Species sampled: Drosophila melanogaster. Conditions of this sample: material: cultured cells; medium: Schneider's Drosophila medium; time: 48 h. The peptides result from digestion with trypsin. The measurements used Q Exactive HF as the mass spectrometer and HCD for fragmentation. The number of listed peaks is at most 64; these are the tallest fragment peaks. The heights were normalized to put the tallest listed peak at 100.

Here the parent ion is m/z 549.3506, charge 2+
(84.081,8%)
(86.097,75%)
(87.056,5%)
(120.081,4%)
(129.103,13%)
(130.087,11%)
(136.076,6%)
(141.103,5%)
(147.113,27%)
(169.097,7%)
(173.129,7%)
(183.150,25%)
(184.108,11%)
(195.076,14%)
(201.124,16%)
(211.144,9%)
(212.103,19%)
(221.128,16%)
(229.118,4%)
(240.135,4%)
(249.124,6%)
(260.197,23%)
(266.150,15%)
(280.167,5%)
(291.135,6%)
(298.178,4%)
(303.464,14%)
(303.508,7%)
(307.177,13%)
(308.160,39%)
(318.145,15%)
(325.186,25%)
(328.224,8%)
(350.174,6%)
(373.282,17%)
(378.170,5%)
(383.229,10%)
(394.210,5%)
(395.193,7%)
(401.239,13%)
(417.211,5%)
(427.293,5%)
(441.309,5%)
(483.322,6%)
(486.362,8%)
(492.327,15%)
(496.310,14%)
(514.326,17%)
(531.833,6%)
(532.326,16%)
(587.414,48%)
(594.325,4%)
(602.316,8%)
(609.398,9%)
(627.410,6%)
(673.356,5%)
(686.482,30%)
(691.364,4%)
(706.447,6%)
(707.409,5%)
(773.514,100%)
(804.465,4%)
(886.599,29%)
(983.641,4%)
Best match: NPLSVTILIK 99%
Chemical formula: C51H92N12O14
Theoretical neutral mass: 1096.6856 Da
Precursor mass error: +1.0 ppm
Intensity explained: 74%
Protein: Chaperonin containing TCP1 subunit 6 (CCT6, Q9VXQ5)
Observed mass: 1096.687 Da
Order not shown by the fragments: none
Peaks accounted for:
m/z 84.081: immonium K-NH3
m/z 86.097: immonium L/I
m/z 87.056: a1
m/z 129.103: y1-H2O
m/z 130.087: y1-NH3
m/z 147.113: y1
m/z 173.129: int LS-CO
m/z 183.150: int PL-CO
m/z 184.108: a2
m/z 195.076: b2-NH3
m/z 201.124: int LS
m/z 211.144: int PL
m/z 212.103: b2
m/z 260.197: y2
m/z 280.167: int PLS-H2O
m/z 298.178: int PLS
m/z 307.177: b3-H2O
m/z 308.160: b3-NH3
m/z 325.186: b3
m/z 328.224: int TIL
m/z 373.282: y3
m/z 394.210: b4-H2O
m/z 395.193: b4-NH3
m/z 401.239: int LSVT
m/z 427.293: int VTIL
m/z 441.309: int TILI
m/z 483.322: y9-H2O²⁺
m/z 486.362: y4
m/z 492.327: y9²⁺
m/z 587.414: y5
m/z 594.325: b6-H2O
m/z 686.482: y6
m/z 707.409: b7-H2O
m/z 773.514: y7
m/z 886.599: y8
m/z 983.641: y9